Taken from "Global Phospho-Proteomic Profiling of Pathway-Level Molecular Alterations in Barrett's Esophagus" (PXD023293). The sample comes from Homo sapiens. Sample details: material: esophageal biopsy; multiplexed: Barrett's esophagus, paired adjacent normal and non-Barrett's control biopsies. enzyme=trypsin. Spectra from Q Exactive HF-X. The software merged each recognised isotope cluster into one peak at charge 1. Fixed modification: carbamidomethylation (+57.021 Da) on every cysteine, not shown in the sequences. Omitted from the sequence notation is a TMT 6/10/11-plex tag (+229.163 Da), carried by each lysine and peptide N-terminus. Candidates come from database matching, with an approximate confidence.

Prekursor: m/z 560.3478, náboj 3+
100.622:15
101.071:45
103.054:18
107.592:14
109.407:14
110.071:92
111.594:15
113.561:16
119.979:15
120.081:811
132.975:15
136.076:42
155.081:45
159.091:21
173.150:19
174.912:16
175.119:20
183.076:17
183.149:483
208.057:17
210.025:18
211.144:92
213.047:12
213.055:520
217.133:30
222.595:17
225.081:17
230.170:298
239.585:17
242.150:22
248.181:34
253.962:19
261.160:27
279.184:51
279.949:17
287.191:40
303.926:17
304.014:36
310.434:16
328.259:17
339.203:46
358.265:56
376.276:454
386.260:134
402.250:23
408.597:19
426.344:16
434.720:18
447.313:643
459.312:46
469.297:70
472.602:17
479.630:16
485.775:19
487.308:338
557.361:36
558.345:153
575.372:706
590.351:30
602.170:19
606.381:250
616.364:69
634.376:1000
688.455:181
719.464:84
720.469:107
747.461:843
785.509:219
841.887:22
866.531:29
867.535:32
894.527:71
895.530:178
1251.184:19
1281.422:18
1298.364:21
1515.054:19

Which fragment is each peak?
y1 (376.276), y2 (447.313), y3 (575.372), y4 (688.455), y5 (785.509), b1 (287.191), b2 (386.260), b3 (487.308), b4 (634.376), b5 (747.461), b6 (894.527), y3-H2O (557.361), y3-NH3 (558.345), b3-H2O (469.297), b4-H2O (616.364), a2 (358.265), a3 (459.312), a4 (606.381), a5 (719.464), a6 (866.531), internal PI-CO (183.149), internal PI (211.144), internal IQ (242.150), internal FL (261.160), internal PIQ (339.203), imm Q (101.071), imm F (120.081), intact tag (230.170), a6 isotope (867.535)

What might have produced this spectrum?
GVTFLFPIQAK (high)

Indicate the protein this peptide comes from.
Nucleolar RNA helicase 2 (DDX21, Q9NR30), residues 205 to 215.

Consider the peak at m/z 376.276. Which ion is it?
That's y1 at m/z 376.276, in other words the last residue (K), charge 1+.